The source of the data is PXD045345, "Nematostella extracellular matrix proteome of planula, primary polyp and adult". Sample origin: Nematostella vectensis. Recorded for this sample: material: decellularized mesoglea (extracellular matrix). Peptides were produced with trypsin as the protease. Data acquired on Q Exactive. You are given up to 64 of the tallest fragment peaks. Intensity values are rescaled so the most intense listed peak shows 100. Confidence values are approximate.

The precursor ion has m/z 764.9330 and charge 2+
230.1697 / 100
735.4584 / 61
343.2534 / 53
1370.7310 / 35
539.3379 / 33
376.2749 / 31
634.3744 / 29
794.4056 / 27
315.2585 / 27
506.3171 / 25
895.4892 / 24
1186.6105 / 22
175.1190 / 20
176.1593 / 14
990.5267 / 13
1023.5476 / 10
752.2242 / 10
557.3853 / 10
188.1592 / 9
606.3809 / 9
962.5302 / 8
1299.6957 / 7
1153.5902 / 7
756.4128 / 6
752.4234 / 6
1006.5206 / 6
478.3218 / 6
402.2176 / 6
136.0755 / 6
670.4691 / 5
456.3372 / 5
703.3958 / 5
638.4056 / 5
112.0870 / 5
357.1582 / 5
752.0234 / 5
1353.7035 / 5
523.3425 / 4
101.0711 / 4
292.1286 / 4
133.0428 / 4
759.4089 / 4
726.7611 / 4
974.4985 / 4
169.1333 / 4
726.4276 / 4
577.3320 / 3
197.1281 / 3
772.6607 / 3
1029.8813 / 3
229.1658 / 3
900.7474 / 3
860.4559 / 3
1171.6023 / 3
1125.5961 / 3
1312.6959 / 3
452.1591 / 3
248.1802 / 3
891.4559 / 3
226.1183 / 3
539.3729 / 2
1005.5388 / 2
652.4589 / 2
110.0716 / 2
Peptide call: [TMT6plex]-LYQC[Carbamidomethyl]PVYK[TMT6plex]
Confidence: 99%
Modifications: a TMT 6/10/11-plex tag on the N-terminus, carbamidomethylation on C4 and a TMT 6/10/11-plex tag on K8 | Formula: C66[13C]8H115N13[15N]2O17S | Mass error: -0.7 ppm | Backbone bonds with an ion: 7 of 7 | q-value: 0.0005 | Residues the ladder does not order: none
Annotation:
230.1697: whole tag
735.4584: y(4)
343.2534: b(1)
539.3379: y(2)
376.2749: y(1)
634.3744: b(3)
794.4056: b(4)
315.2585: a(1)
506.3171: b(2)
895.4892: y(5)
1186.6105: y(7)
990.5267: b(6)
1023.5476: y(6)
606.3809: a(3)
962.5302: a(6)
1153.5902: b(7)
756.4128: prec-NH3++
1006.5206: y(6)-NH3
478.3218: a(2)
136.0755: immonium Y
638.4056: y(3)
357.1582: internal-C[Carbamidomethyl]PV
101.0711: immonium Q
292.1286: internal-YQ
133.0428: immonium C(cam)
169.1333: internal-PV-CO
197.1281: internal-PV
1125.5961: a(7)
452.1591: internal-YQC[Carbamidomethyl]
891.4559: b(5)